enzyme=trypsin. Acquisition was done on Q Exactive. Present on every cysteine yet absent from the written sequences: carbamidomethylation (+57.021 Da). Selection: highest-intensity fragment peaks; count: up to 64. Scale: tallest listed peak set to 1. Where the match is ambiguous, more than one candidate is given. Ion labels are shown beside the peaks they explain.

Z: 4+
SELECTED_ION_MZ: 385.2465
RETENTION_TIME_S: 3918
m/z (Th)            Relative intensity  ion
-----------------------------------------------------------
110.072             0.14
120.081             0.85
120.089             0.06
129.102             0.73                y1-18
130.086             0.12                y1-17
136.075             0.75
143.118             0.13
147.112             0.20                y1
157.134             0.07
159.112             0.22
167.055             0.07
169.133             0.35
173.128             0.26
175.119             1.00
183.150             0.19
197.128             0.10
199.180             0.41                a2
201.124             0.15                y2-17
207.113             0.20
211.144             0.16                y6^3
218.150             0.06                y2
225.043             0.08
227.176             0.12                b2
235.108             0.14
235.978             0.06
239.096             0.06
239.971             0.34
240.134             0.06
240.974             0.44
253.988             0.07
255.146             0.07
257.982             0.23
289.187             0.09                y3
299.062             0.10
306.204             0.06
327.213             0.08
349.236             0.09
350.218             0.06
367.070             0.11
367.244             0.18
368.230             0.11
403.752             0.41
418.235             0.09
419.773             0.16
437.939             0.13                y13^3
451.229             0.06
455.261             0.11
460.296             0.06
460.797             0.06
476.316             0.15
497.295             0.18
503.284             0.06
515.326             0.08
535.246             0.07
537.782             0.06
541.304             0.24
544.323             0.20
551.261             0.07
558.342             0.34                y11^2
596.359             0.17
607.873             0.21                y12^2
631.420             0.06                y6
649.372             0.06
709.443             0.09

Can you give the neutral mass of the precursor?
The neutral mass is 1536.957 Da, from (m/z − 1.00728) × 4.

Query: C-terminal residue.
Lysine [K].

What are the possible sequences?
ILPVGGIKEKTIAAK [99%]

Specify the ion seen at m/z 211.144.
Assignment for m/z 211.144: y6^3, i.e. the last 6 residues (KTIAAK), charge 3+.

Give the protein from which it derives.
Lon protease homolog, mitochondrial (LONP1, P36776, Homo sapiens), residues 889 to 903.